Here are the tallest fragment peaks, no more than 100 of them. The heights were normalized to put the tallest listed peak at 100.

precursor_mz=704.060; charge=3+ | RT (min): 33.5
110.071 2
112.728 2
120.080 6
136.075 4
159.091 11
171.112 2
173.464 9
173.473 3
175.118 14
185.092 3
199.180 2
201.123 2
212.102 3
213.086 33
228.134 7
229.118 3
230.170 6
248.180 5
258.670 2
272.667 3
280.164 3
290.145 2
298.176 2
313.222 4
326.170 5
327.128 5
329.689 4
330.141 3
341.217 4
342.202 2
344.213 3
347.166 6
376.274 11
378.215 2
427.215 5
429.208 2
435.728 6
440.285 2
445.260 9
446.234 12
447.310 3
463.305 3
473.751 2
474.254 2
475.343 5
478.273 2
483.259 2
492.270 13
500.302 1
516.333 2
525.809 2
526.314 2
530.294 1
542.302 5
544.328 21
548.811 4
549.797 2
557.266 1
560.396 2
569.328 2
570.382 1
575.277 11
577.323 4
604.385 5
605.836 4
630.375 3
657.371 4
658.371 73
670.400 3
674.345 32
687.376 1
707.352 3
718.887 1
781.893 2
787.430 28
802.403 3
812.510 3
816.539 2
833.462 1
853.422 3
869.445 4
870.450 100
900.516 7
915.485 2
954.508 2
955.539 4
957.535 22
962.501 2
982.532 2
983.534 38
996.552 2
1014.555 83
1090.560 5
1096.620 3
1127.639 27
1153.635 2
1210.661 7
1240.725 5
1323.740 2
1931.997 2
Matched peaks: 870.450 -> b6, 1014.555 -> y10, 658.371 -> b4, 983.534 -> b7, 213.086 -> internal PD, 674.345 -> y6, 787.430 -> y7, 1127.639 -> y11, 957.535 -> y9, 544.328 -> b3, 175.118 -> y1, 446.234 -> y4, 575.277 -> y5, 445.260 -> b2, 900.516 -> y8, 228.134 -> internal IGG, 1210.661 -> b10, 347.166 -> y3, 230.170 -> whole tag, 1240.725 -> y12, 326.170 -> internal PDI, 327.128 -> internal NPD, 341.217 -> internal IIGG, 955.539 -> a7, 212.102 -> internal NP, 1096.620 -> b8, 630.375 -> a4, 185.092 -> internal PD-CO, 344.213 -> b1, 853.422 -> b6-NH3, 229.118 -> internal DI, 330.141 -> y3-NH3, 1323.740 -> b11, 429.208 -> y4-NH3, 526.314 -> b3-H2O, 171.112 -> internal IG, 1153.635 -> b9, 201.123 -> internal TV, 516.333 -> a3, 996.552 -> y10-H2O, 342.202 -> internal DII, 290.145 -> y2, 833.462 -> y16++, 557.266 -> y5-H2O
Plausible peptides:
* [+229.1629]-NTVNPDIIGGLIVEVGDR	confident, 99%
Modified residues: a TMT 6/10/11-plex tag on the N-terminus
Elemental formula: C89[13C]4H157N24[15N]O30
Monoisotopic mass: 2109.1633 Da
Matched intensity: 76%
Bonds covered: 16 of 17
Source protein: ATP synthase subunit 5, mitochondrial (CTHT_0005850, G0RY90)
Location: 187-204
Observed mass: 2109.158 Da
Residues whose order the peaks leave open: P5-D6

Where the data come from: Sampled organism(s): Thermochaetoides thermophila. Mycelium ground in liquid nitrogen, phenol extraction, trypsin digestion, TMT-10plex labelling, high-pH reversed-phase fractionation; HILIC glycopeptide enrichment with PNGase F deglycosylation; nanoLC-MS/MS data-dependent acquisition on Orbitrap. Experimental condition: strain: CGMCC 3.17990; material: mycelium; medium: CCM medium; time: 3 days growth; temperature: 30, 50 and 55 °C mixed in one TMT set; fraction: 1. Cleaved with trypsin. Note that the data were acquired on Q Exactive Plus with HCD fragmentation.